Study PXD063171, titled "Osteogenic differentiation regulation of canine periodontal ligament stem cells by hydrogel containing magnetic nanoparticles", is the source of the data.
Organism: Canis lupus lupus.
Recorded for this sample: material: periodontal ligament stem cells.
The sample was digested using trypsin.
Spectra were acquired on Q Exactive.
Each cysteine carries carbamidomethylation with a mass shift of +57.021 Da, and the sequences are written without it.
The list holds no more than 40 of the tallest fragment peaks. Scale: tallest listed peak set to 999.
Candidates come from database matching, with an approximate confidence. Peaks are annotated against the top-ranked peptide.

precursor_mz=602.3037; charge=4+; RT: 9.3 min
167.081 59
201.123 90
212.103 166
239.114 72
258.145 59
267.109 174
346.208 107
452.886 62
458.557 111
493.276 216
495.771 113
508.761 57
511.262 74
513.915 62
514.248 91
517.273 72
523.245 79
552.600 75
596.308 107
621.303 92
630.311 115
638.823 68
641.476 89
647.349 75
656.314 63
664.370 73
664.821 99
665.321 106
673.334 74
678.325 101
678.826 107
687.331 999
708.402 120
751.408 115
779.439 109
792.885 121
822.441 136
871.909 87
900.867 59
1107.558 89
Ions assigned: 346.208 is y3 +AQK, 493.276 is y4 +F, 664.370 is y5 +K(carb), 751.408 is y6 +S, 822.441 is y7 +A, 517.273 is y9²⁺ +PN, 267.109 is b2 +HE, 630.311 is b11²⁺, 687.331 is b12²⁺ +N, 458.557 is b12³⁺, 792.885 is b14²⁺ +PN, 552.600 is b15³⁺ +A, 871.909 is b16²⁺ +S, 258.145 is y2-NH3, 647.349 is y5-NH3, 508.761 is y9-NH3²⁺, 621.303 is b11-H2O²⁺, 678.325 is b12-H2O²⁺, 678.826 is b12-NH3²⁺, 239.114 is a2, 212.103 is NP internal
Likeliest peptide: HEETLGHRPTTNPNASK(carb)FAQK (weak)